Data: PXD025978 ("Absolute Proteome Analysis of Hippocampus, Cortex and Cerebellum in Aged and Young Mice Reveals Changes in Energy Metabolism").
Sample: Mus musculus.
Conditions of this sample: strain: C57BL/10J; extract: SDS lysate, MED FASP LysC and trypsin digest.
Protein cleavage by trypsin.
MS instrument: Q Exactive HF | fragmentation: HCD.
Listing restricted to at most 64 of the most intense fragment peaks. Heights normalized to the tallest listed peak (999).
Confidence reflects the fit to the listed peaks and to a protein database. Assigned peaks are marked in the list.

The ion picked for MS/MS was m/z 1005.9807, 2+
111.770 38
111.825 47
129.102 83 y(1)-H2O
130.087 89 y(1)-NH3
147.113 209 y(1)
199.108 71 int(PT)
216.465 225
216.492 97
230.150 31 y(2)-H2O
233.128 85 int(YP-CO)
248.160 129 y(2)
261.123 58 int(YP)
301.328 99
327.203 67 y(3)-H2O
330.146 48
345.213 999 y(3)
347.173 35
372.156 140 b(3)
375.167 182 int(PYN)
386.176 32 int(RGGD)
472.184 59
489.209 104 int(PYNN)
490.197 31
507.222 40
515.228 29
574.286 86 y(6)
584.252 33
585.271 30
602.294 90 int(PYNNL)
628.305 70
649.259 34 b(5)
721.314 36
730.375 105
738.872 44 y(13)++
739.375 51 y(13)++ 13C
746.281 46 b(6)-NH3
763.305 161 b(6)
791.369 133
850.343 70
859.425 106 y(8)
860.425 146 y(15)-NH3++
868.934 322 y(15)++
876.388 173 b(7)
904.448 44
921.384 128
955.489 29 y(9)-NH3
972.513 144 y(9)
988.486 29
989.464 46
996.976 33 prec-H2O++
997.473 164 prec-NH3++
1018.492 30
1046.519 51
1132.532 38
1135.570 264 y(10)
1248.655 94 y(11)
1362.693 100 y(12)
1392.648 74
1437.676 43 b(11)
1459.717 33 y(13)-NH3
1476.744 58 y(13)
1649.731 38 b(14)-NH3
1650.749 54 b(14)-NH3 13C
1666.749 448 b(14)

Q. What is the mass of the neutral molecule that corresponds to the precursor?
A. 2009.947 Da, calculated as (m/z − 1.00728) × 2.

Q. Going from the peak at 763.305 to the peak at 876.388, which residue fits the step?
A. The gap comes to 113.083. The residue that fits is leucine or isoleucine (L/I), residue mass 113.084.

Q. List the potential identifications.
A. (pyro)-QYPYNNLYLERGGDPTK (0.99)

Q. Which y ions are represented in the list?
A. y1, y2, y3, y6, y8, y9, y10, y11, y12, y13 and y15.

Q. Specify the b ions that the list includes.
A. b3, b5, b6, b7, b11 and b14.